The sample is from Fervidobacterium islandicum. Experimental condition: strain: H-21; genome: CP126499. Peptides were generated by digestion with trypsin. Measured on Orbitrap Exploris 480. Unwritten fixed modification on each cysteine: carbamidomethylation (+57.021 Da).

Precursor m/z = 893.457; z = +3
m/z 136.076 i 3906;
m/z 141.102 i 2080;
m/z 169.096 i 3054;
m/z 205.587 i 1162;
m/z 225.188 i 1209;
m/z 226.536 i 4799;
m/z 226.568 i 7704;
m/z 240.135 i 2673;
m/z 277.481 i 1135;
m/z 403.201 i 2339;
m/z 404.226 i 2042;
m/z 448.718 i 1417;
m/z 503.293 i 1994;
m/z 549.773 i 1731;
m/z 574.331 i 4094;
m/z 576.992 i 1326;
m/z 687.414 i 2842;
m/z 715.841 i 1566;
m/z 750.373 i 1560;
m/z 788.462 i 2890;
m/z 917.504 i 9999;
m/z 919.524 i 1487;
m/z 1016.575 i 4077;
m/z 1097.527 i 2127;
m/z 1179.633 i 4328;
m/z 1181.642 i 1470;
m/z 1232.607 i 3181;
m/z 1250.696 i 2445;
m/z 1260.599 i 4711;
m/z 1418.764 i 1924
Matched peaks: 404.23 y4, 503.29 y5 +V, 574.33 y6 +A, 687.41 y7 +I, 788.46 y8 +T, 917.50 y9 +E, 1016.58 y10 +V, 1179.63 y11 +Y, 1418.76 y14 +PAA, 1097.53 b11, 1260.60 b12 +Y, 750.37 b15++ +PAA, 1232.61 a12, 141.10 internal PA-CO, 169.10 internal PA, 240.14 internal PAA, 136.08 imm. Y
Candidates, best first:
1. AAGNENRPSLSYPAAYVETIAVGATR 0.90
Monoisotopic mass: 2677.3460 Da
Share of listed intensity explained: 66%
Protein: S8 family serine peptidase (NA23_05775, A0AAI8CLQ9)
Position in protein: 281-306
Species: Fervidobacterium islandicum
Observed mass: 2677.349 Da
Specificity: one end was not made by the enzyme
Order not fixed by the main ion series: A1-S11, P13-A15, G23-R26